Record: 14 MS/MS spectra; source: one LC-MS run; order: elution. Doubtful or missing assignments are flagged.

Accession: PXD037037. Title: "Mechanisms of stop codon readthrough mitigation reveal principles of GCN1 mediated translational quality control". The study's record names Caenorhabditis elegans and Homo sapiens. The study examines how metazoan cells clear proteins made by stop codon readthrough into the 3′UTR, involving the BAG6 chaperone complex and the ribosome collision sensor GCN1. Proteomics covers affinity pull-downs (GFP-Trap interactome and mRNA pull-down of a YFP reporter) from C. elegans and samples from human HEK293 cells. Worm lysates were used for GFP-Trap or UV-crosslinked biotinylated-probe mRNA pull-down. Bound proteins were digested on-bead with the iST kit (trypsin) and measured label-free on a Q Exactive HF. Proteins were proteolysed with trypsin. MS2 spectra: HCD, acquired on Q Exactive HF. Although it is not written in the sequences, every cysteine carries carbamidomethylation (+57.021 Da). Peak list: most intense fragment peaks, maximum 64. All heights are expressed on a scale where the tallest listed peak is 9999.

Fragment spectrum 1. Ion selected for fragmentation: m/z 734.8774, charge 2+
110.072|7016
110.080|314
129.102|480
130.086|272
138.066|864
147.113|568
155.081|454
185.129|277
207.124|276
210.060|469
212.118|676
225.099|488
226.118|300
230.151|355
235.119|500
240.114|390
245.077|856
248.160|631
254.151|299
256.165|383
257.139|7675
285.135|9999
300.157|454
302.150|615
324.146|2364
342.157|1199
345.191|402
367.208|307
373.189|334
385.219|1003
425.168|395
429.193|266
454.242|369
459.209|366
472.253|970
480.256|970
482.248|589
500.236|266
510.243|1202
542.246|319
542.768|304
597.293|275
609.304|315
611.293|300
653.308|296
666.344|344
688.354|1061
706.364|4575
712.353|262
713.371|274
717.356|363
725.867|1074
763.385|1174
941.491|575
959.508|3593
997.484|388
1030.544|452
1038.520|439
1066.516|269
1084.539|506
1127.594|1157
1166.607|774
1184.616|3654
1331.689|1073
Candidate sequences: no peptide assigned

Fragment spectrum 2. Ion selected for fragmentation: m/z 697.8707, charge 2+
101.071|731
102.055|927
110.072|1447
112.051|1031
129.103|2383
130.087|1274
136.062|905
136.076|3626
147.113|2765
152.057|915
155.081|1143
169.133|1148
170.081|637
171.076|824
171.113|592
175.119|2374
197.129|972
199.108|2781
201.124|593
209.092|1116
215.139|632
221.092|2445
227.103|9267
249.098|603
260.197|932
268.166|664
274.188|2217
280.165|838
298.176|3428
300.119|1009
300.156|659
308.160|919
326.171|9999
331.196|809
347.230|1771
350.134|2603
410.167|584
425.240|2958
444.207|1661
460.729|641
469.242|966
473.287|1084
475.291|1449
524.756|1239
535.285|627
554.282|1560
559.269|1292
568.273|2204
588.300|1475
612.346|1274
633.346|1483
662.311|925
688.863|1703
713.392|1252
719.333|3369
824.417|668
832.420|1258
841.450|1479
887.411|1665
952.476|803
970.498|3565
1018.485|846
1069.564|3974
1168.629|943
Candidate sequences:
1. DLPVEKYFVER: 45%
2. something else: 55%
Fragment ions:
y1: 175.119
y6: 841.450
y7: 970.498
y8: 1069.564
y8 2+: 535.285
b3: 326.171
b4: 425.240
b5: 554.282
y6-NH3: 824.417
y7-H2O: 952.476
b3-H2O: 308.160
a2: 201.124
a3: 298.176
precursor-H2O 2+: 688.863
internal EKYF: 568.273
immonium E: 102.055
immonium Y: 136.076

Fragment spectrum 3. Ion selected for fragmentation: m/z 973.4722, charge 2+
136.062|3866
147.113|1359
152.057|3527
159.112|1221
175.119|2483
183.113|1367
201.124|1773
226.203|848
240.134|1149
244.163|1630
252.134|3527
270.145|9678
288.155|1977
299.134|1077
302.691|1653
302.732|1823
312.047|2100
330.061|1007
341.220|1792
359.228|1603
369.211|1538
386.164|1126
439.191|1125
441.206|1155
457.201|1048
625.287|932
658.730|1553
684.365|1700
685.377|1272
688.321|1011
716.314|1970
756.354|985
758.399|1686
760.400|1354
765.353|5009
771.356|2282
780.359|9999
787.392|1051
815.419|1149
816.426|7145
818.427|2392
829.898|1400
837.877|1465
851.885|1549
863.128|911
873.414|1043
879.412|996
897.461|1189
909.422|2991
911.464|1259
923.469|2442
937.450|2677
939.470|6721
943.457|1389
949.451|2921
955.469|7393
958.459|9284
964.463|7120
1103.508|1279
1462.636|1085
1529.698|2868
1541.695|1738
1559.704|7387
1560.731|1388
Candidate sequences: unassigned

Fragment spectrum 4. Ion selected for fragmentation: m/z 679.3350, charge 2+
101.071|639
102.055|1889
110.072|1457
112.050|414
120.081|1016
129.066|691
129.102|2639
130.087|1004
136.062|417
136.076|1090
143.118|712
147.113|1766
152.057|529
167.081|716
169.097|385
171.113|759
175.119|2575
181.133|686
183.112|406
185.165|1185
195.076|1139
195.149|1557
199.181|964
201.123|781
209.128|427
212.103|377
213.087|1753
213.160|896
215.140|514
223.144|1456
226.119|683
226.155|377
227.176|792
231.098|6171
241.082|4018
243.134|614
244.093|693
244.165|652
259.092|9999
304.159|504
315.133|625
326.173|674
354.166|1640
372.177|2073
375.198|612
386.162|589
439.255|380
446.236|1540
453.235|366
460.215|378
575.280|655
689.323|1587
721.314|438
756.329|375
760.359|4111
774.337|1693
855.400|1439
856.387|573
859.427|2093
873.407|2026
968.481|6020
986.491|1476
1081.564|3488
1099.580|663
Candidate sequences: not identified

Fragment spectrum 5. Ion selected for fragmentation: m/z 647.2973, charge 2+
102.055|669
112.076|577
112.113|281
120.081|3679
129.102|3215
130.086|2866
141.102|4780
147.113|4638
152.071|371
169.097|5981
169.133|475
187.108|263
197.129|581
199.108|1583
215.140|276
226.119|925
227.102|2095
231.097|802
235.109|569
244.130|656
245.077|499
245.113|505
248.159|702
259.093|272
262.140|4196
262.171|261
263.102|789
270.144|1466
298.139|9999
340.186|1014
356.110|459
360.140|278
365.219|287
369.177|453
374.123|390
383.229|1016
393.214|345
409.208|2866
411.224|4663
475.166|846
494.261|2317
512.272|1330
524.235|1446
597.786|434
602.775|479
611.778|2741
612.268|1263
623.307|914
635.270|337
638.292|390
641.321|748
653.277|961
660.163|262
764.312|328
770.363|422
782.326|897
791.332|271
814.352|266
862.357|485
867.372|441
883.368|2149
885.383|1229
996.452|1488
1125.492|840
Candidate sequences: no reliable match

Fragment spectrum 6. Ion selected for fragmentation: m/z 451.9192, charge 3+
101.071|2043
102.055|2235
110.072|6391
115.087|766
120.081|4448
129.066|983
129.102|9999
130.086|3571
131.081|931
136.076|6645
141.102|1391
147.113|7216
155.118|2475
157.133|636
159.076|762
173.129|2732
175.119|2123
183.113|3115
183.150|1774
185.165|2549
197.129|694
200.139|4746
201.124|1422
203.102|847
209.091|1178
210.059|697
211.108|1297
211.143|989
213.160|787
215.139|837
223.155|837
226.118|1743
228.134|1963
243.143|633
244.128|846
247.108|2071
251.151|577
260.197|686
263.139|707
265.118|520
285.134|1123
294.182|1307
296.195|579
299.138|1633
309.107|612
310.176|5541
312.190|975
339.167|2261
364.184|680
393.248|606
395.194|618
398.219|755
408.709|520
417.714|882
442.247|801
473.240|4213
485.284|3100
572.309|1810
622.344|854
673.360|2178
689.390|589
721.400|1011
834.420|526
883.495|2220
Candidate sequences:
1. NLDKPLTVYYK: 99%
Formula: C64H100N14O18; Matched intensity: 45%; Bonds covered: 7 of 10; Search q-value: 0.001; Protein: GyrI-like small molecule binding domain-containing protein (CELE_T24H7.9, Q7JPE4); Taxon: Caenorhabditis elegans; Stretches of unproven order: N1-L2, D3-K4, P5-L6
Fragment ions:
y1: 147.113
y2: 310.176
y3: 473.240
y4: 572.309
y5: 673.360
y7: 883.495
y7 2+: 442.247
b2: 228.134
y1-H2O: 129.102
y1-NH3: 130.086
b2-NH3: 211.108
a2: 200.139
internal PLT-H2O: 294.182
internal PLT: 312.190
internal TVY: 364.184
immonium Y: 136.076

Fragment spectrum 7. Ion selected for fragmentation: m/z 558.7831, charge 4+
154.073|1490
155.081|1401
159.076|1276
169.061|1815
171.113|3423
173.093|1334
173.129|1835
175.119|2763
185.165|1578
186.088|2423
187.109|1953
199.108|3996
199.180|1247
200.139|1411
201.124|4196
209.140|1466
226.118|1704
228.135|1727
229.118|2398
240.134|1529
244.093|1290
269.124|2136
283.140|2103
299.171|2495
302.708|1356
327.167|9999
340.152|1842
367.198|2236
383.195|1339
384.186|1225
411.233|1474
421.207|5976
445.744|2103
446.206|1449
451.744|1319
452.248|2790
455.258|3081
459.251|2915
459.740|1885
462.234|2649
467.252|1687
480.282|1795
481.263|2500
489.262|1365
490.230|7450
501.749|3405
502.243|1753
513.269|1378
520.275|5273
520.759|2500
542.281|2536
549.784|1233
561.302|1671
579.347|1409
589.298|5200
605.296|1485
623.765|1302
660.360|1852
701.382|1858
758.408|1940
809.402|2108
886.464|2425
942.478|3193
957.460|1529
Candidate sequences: unknown

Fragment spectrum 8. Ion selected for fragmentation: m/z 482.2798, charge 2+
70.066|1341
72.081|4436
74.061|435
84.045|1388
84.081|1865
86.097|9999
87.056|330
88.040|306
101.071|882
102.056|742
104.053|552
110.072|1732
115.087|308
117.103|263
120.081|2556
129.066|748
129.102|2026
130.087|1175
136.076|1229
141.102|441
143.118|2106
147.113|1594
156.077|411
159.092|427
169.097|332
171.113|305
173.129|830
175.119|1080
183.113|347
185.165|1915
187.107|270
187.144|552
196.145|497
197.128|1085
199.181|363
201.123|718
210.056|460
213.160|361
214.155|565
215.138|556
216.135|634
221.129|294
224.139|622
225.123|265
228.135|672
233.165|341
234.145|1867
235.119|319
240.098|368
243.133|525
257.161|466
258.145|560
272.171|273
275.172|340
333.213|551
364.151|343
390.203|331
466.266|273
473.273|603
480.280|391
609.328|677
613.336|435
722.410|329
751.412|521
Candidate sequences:
1. QLIEFVSK: 98%
Formula: C45H74N10O13; Matched intensity: 60%; Bonds covered: 6 of 7; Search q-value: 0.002; Protein: WSN domain-containing protein (moa-1, C3JXD8); Taxon: Caenorhabditis elegans; Stretches of unproven order: Q1-L2
Fragment ions:
y1: 147.113
y2: 234.145
y3: 333.213
y4: 480.280
y5: 609.328
y6: 722.410
y1-H2O: 129.102
y1-NH3: 130.087
y2-H2O: 216.135
b2-H2O: 224.139
b2-NH3: 225.123
b4-H2O: 466.266
b5-H2O: 613.336
a1: 101.071
a2: 214.155
precursor-H2O 2+: 473.273
internal VS-H2O: 169.097
internal VS: 187.107
internal IE-CO: 215.138
internal IE: 243.133
internal IEF: 390.203
immonium V: 72.081
immonium E-H2O: 84.045
immonium K-NH3: 84.081
immonium L/I: 86.097
immonium E: 102.056
immonium F: 120.081

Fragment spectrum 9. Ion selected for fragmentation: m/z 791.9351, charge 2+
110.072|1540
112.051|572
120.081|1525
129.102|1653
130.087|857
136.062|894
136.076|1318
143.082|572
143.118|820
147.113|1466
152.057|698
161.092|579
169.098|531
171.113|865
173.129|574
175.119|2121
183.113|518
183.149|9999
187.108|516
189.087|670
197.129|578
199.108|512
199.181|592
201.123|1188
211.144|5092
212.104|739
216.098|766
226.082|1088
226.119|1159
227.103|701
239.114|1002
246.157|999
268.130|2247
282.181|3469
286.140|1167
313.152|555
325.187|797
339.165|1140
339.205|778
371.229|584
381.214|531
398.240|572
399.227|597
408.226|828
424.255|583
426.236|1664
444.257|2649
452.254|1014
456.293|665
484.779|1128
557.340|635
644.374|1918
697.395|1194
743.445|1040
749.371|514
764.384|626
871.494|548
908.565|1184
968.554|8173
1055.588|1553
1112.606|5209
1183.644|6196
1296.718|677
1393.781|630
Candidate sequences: unassigned
A peptide near this m/z would explain some peaks: STPIAGSPQVSLPTAR, charge 2, m/z 791.44; its peaks: y1 175.119, b2 189.087, y2 246.157, b3 286.140, b4 399.227, y4 444.257, y5 557.340, y6 644.374, y7 743.445, y8 871.494, y9 968.554, y10 1055.588, y11 1112.606, y12 1183.644, y13 1296.718, y14 1393.781

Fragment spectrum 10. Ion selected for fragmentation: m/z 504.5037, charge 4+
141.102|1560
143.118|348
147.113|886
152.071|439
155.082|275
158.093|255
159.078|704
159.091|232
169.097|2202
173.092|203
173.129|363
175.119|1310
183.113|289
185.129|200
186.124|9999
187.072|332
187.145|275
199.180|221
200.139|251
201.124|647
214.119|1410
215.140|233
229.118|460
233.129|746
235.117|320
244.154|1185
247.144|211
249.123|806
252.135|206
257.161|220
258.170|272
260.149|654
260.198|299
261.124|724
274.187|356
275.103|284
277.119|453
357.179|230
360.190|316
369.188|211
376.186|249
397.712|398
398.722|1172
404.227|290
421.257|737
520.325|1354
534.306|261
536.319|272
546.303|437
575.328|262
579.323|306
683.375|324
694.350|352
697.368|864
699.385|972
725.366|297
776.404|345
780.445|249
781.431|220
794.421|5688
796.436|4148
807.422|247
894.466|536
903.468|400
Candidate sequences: none found

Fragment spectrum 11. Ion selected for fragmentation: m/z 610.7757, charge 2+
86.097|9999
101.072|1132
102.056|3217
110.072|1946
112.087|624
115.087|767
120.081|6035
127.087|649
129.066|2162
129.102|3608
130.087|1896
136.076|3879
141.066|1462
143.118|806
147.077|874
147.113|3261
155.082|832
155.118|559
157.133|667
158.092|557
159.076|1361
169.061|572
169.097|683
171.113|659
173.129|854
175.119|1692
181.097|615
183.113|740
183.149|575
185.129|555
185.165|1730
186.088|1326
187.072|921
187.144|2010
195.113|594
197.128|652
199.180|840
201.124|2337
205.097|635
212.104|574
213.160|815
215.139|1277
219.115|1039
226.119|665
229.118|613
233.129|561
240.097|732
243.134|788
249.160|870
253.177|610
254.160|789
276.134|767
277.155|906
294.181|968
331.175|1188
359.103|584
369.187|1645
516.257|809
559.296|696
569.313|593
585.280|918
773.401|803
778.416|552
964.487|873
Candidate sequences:
1. ECSAGFFQFK: 75%
2. something else: 25%
Fragment ions:
y1: 147.113
y2: 294.181
y4: 569.313
y6: 773.401
y1-H2O: 129.102
y1-NH3: 130.087
y2-NH3: 277.155
b3-H2O: 359.103
a1: 102.056
internal AGF: 276.134
immonium Q: 101.072
immonium F: 120.081

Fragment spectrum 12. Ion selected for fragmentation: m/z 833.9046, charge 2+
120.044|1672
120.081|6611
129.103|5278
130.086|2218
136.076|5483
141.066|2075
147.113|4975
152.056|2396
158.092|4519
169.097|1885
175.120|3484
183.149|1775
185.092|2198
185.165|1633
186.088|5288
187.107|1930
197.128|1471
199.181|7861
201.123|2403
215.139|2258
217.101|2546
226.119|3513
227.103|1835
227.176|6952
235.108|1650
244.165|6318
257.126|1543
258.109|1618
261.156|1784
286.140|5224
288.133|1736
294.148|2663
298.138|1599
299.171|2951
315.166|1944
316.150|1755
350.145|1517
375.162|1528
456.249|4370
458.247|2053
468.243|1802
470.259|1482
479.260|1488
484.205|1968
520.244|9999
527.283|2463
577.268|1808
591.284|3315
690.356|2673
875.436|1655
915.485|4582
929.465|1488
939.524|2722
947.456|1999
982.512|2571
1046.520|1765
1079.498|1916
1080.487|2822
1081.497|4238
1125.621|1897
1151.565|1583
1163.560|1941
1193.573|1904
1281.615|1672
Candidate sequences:
1. FSASEVVDAAVAPEM(ox)K: 90%
Formula: C72H115N17O26S; Matched intensity: 33%; Bonds covered: 8 of 15; Stretches of unproven order: F1-S2, A3-V6, D8-A10, P13-E14
Fragment ions:
y1: 147.113
y2: 294.148
y4: 520.244
y5: 591.284
y6: 690.356
y9: 947.456
y10: 1046.520
b2: 235.108
y1-H2O: 129.103
y1-NH3: 130.086
y5-CH4SO: 527.283
b2-H2O: 217.101
b3-H2O: 288.133
b4-H2O: 375.162
internal DAA: 258.109
internal VDA: 286.140
internal APE: 298.138
internal SEV: 316.150
immonium F: 120.081

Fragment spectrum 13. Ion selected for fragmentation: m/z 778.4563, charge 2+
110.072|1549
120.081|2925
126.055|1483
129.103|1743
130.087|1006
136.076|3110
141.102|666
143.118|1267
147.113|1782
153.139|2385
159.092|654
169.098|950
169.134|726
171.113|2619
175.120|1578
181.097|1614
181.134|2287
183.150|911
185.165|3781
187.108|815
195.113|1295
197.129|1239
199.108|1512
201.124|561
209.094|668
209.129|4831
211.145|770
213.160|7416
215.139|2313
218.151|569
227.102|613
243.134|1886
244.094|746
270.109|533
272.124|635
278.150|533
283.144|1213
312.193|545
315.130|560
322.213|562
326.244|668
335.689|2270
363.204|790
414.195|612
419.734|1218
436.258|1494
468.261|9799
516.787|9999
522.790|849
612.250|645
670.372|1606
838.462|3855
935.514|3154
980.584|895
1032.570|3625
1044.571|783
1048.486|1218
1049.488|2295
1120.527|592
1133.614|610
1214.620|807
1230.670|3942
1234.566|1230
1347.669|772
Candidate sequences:
1. IVIPTPPPAPPMVAR: 99%
Formula: C73H122N18O17S; Matched intensity: 55%; Bonds covered: 8 of 14; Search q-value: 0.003; Protein: Uncharacterized protein (CELE_T07E3.2, Q22313); Taxon: Caenorhabditis elegans; Stretches of unproven order: I1-V2, P8-A9, P10-A14
Fragment ions:
y1: 175.120
y6: 670.372
y8: 838.462
y8 2+: 419.734
y9: 935.514
y9 2+: 468.261
y10: 1032.570
y10 2+: 516.787
y11: 1133.614
y12: 1230.670
b2: 213.160
b3: 326.244
a2: 185.165
internal PA-CO: 141.102
internal VA-CO: 143.118
internal PA: 169.098
internal VA: 171.113
internal PT-H2O: 181.097
internal IP-CO: 183.150
internal PP: 195.113
internal PT: 199.108
internal IP: 211.145
internal IPT: 312.193
internal PPPA: 363.204

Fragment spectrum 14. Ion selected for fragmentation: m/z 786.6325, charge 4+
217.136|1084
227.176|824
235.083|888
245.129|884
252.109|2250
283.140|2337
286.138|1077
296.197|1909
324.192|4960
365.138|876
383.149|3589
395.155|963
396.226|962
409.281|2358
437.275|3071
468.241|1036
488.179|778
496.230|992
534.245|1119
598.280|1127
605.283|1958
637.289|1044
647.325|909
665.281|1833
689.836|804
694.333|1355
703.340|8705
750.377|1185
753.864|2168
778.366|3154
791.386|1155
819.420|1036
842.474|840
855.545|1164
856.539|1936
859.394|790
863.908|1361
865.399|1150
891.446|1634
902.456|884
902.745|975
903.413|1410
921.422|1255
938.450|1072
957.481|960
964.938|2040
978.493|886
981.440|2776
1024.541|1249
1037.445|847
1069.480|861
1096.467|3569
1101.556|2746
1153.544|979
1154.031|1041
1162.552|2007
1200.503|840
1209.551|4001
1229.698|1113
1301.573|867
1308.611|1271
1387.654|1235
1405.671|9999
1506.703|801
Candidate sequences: unknown